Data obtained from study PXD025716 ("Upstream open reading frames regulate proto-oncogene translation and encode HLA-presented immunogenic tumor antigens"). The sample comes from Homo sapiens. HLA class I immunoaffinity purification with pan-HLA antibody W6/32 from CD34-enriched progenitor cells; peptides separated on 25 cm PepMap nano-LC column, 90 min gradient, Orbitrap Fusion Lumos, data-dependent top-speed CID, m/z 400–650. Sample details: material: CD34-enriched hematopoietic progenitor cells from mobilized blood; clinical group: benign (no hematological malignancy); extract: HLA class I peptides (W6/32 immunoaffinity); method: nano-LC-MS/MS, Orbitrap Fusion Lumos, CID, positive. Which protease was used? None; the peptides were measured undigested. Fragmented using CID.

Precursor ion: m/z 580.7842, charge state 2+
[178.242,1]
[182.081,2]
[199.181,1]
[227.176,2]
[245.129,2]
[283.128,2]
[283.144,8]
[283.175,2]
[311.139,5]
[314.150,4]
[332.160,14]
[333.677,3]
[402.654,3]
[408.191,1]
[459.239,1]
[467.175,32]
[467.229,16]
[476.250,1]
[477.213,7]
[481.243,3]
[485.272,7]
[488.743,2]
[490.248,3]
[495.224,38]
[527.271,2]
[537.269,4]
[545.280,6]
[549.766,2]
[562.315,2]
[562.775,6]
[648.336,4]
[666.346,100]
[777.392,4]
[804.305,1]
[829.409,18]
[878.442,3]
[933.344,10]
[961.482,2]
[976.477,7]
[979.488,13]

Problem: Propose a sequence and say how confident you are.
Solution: SPFYPGKTTY
Probability correct: 99%

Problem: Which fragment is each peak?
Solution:
y(1)	182.081
PF internal	245.129
y(2)	283.128
FY-CO internal	283.144
PGK internal	283.175
FY internal	311.139
b(3)-H2O	314.150
b(3)	332.160
y(6) 2+	333.677
PFY internal	408.191
a(4)	467.229
b(4)-H2O	477.213
b(9)-H2O 2+	481.243
PGKTT internal	485.272
y(8) 2+	488.743
b(9) 2+	490.248
b(4)	495.224
y(9) 2+	537.269
y(6)-H2O	648.336
y(6)	666.346
b(7)	777.392
y(7)	829.409
b(8)	878.442
b(9)-H2O	961.482
y(8)	976.477
b(9)	979.488

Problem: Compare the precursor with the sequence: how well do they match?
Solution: Theory gives m/z 580.7848; the error is then -1.0 ppm.

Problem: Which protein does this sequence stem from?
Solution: Nuclear pore complex protein Nup153 (NUP153, P49790), residues 257 to 266.

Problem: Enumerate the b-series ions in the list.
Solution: b3, b4, b7, b8 and b9.

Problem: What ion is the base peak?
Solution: The annotation at m/z 666.346 is y(6), which stands for the last 6 residues (PGKTTY), charge 1+.